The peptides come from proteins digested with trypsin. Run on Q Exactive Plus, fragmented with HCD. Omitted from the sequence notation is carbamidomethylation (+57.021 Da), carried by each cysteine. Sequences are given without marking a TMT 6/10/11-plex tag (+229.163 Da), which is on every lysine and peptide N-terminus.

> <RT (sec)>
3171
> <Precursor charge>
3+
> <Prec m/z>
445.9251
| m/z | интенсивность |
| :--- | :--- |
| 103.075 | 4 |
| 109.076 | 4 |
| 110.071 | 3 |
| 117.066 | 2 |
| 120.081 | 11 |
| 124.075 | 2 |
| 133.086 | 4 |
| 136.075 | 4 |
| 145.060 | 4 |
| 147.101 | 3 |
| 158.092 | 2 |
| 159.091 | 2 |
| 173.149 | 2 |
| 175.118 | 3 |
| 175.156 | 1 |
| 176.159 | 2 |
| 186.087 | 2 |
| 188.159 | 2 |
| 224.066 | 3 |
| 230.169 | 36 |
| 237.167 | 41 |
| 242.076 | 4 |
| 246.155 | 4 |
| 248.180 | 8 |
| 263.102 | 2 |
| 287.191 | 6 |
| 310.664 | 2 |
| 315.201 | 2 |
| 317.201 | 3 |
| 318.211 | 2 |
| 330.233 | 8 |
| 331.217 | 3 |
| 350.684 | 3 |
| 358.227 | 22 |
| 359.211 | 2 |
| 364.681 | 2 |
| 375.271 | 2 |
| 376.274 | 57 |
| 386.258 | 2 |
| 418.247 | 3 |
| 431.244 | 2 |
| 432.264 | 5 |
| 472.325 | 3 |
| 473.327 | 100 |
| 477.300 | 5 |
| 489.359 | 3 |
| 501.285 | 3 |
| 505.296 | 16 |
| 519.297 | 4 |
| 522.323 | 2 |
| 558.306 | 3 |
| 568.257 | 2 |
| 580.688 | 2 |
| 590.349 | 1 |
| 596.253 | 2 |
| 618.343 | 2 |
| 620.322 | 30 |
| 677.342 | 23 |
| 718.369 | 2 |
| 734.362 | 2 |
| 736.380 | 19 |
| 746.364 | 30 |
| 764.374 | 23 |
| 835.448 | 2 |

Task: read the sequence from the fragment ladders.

From precursor m/z 445.9251 and charge 3+, the neutral mass comes to 1334.753 Da.

Here is the b series, read from the N-terminus and starting from a proton (1.007):
b1 287.191: +286.184 = G with the terminal +229.16
b2 358.227: +71.036 = A
b3 505.296: +147.069 = F
b4 620.322: +115.026 = D
b5 677.342: +57.020 = G
b6 764.374: +87.032 = S
Difference between MH+ less water and the last b ion: 553.38 = a gap, not read here

From these steps alone: GAFDGS[gap 553.38].

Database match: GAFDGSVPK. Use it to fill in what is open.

553.38 Da is VPK(tmt), whose residues add up to 553.379.
The whole peptide comes to 1334.760 Da, against 1334.753 measured.

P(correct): 99%
Peak annotations: 376.274 (y1); 473.327 (y2); 237.167 (y2^2+); 287.191 (b1); 358.227 (b2); 505.296 (b3); 620.322 (b4); 677.342 (b5); 764.374 (b6); 746.364 (b6-H2O); 330.233 (a2); 477.300 (a3); 736.380 (a6); 117.066 (int. GS-CO); 145.060 (int. GS); 263.102 (int. FD); 120.081 (immonium F); 230.169 (whole tag)